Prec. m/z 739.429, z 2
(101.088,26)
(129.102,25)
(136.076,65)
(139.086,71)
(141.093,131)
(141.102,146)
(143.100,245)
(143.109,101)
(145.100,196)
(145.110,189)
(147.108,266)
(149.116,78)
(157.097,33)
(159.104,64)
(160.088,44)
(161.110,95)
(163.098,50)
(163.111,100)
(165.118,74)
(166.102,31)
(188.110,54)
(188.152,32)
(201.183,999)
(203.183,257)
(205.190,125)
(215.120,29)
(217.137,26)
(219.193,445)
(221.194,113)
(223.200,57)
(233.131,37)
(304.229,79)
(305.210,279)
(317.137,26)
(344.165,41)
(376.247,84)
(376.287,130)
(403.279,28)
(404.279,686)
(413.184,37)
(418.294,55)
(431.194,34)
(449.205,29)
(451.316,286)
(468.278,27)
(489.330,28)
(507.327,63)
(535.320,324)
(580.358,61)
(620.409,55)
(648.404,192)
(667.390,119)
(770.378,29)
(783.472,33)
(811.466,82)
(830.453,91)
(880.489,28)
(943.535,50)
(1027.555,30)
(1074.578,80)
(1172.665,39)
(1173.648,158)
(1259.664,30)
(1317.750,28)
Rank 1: [iTRAQ8plex]-VMLYSEK[iTRAQ8plex]
How sure: 99%
Molecular formula: C53[13C]14H112N14[15N]2O18S
Calculated monoisotopic mass: 1476.8472 Da
Bond coverage: 6 of 6
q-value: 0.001
Protein match: Large ribosomal subunit protein uL24 (rplX, B0JHZ2)
Taxon: Microcystis aeruginosa
Neutral mass: 1476.843 Da
Residues whose order the peaks leave open: none
Fragment matches:
ion	m/z
y1	451.316
y2	580.358
y3	667.390
y4	830.453
y5	943.535
y6	1074.578
b1	404.279
b2	535.320
b3	648.404
b4	811.466
b5-H2O	880.489
a1	376.287
a2	507.327
a3	620.409
a4	783.472
immonium Y	136.076
intact tag	305.210

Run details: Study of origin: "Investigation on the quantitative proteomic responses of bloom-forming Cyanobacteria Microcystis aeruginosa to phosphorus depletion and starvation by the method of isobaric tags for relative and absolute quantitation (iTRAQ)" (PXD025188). Species sampled: Microcystis aeruginosa. The sample was digested using trypsin. Instrument and fragmentation method: Q Exactive HF, HCD.